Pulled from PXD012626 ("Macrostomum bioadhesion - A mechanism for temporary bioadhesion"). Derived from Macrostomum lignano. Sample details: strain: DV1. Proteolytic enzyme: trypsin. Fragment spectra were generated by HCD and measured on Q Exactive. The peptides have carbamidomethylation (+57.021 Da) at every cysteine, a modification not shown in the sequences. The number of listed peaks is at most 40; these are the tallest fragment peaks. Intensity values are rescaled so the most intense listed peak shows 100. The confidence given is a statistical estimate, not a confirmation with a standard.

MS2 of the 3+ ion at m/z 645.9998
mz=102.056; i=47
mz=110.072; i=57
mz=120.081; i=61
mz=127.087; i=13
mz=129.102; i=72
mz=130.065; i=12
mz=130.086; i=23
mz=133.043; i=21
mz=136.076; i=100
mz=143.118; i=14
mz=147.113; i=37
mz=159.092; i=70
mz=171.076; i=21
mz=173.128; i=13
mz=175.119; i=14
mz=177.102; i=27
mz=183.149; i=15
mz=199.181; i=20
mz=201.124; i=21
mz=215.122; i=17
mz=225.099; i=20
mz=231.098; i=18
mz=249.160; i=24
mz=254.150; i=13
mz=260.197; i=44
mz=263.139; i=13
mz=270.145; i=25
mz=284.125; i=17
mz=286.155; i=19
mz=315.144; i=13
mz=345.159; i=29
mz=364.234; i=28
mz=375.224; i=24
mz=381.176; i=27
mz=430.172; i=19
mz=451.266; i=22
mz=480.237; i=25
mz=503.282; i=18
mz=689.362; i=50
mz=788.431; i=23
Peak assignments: Imm-E = 102.056, Imm-H = 110.072, y1-H2O = 129.102, y1-NH3 = 130.086, y1 = 147.113, Imm-W = 159.092, a2 = 199.181, y2 = 260.197, int. PGE = 284.125, b3 = 364.234, y3 = 375.224, int. PPGE = 381.176, int. WQD = 430.172, b4 = 451.266, y4 = 503.282, y5 = 689.362, y6 = 788.431
Leading candidate: LLHSPPGESTEVWQDLK
Estimated probability: 0.99
Modified residues: none
Molecular formula: C87H134N22O28
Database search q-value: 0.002
Protein match: F-actin-capping protein subunit alpha (A0A1I8HJ05)
Precursor neutral mass: 1934.978 Da
Termini: one end was not made by the enzyme
Order not fixed by the main ion series: L1-H3, P5-E11